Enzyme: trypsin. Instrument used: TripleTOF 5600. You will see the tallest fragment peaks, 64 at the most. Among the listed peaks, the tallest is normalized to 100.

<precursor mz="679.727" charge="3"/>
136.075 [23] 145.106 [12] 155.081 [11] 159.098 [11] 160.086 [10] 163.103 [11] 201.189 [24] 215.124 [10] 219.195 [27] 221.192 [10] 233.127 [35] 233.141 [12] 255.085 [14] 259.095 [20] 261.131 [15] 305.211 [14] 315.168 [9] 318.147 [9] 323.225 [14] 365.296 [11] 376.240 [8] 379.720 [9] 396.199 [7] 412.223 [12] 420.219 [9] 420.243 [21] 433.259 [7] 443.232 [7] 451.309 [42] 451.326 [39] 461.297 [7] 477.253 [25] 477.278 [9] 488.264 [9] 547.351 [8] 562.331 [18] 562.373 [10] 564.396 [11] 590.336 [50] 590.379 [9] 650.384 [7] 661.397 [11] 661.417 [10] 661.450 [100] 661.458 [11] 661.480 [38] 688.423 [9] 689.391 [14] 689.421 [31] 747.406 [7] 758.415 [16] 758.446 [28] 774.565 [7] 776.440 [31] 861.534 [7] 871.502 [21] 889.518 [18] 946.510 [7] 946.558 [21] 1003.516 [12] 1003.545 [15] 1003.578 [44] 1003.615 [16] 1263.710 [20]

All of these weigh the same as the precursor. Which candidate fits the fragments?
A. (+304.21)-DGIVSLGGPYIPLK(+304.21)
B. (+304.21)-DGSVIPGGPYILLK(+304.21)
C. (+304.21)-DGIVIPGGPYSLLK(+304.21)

It is A, (+304.21)-DGIVSLGGPYIPLK(+304.21). Matching b and y ions: 12 for A, 5 for B and 6 for C.

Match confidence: secure
Annotation:
136.075	immonium Y
315.168	internal-SLGG
318.147	internal-GPY
420.243	b1
451.326	y1
477.253	b2
564.396	y2
590.336	b3
661.458	y3
689.421	b4
758.446	b5-H2O
776.440	b5
861.534	a6
871.502	b6-H2O
889.518	b6
946.558	b7
1003.578	b8
1263.710	b10